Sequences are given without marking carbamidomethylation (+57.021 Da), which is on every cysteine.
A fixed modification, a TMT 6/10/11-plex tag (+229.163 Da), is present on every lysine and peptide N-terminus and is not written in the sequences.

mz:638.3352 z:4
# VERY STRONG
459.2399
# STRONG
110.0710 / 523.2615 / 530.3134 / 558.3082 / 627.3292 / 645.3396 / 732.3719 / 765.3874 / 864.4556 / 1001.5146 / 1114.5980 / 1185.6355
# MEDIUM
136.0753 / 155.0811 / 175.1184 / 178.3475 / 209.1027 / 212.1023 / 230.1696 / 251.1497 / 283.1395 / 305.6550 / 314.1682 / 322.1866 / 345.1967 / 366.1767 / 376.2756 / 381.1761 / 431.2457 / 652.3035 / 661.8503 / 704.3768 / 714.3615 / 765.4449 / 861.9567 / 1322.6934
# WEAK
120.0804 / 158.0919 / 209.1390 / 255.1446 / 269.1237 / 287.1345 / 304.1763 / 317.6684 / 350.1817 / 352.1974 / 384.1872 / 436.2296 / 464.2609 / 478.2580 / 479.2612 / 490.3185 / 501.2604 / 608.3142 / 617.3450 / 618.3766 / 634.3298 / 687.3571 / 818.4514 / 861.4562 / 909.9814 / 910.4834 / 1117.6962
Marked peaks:
y1 +R: 175.1184
y2 +F: 322.1866
y4 +GG: 436.2296
y5 +S: 523.2615
y6 +E: 652.3035
y7 +L: 765.3874
y8 +V: 864.4556
y9 +H: 1001.5146
y9^2: 501.2604
y10 +L: 1114.5980
y11 +A: 1185.6355
y12 +H: 1322.6934
y12^2: 661.8503
y13^3 +I: 479.2612
y17^2: 861.4562
y18^2 +P: 909.9814
b1 +D: 345.1967
b2 +N: 459.2399
b3 +V: 558.3082
b4 +S: 645.3396
b5 +S: 732.3719
y1-17: 158.0919
y2-18: 304.1763
b4-18: 627.3292
b5-18: 714.3615
a2: 431.2457
a3: 530.3134
a4: 617.3450
a5: 704.3768
internal-PG: 155.0811
internal-HA: 209.1027
internal-PGG: 212.1023
internal-IH: 251.1497
internal-PGGA: 283.1395
internal-GGAT: 287.1345
internal-TIH: 352.1974
internal-PGGAT: 384.1872
imm H: 110.0710
imm F: 120.0804
cleaved tag: 230.1696
y17^2 isotope: 861.9567
y18^2 isotope: 910.4834
Call: DNVSSPGGATIHALHVLESGGFR
Reliability: secure, 99%
Other possibilities: n/a
Chemical formula: C108[13C]4H177N32[15N]O35; Error: -2.8 ppm; Matched intensity: 83%; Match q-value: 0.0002; Protein match: Pyrroline-5-carboxylate reductase 1, mitochondrial (PYCR1, P32322); Location: 229-251; Neutral mass: 2549.312 Da

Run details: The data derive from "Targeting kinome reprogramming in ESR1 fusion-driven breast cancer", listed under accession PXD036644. The study covers Homo sapiens and Mus musculus. Conditions of this sample: material: patient-derived xenograft tumor; clinical group: ER-positive breast cancer; fraction: 04. The protease used was trypsin. Mass spectrometer: LTQ Orbitrap. Fragmentation method: HCD.